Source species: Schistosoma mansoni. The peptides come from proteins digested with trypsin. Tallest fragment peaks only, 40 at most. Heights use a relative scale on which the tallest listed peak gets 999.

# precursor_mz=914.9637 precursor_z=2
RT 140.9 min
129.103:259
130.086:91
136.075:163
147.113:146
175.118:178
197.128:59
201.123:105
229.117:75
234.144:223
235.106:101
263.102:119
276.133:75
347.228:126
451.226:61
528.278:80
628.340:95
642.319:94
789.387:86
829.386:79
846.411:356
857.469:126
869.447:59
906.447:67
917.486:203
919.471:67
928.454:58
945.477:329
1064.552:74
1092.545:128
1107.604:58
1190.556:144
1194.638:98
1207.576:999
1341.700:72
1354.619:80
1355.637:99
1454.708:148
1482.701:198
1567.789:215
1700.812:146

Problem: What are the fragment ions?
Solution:
y1-H2O+: 129.103
y1-NH3+: 130.086
y1+: 147.113
int LS: 201.123
y2+: 234.144
int FD-CO: 235.106
int FD: 263.102
int FQ: 276.133
y3+: 347.228
b4+: 528.278
b5+: 642.319
b6+: 789.387
b7-NH3+: 829.386
b7+: 846.411
precursor-NH3++: 906.447
a8+: 917.486
b8-NH3+: 928.454
b8+: 945.477
a9+: 1064.552
b9+: 1092.545
b10-NH3+: 1190.556
b10+: 1207.576
a12+: 1454.708
b12+: 1482.701

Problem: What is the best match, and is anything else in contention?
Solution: RIEENFGVFDFQLSK [99%]

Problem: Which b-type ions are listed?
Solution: b4, b5, b6, b7, b8, b9, b10 and b12.

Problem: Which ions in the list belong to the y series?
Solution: y1, y2 and y3.

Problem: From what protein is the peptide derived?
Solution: Aldo-keto reductase, putative (G4LXS0), residues 263 to 277.

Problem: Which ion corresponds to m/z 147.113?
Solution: It is y1+ at m/z 147.113: the last residue (K), charge 1+.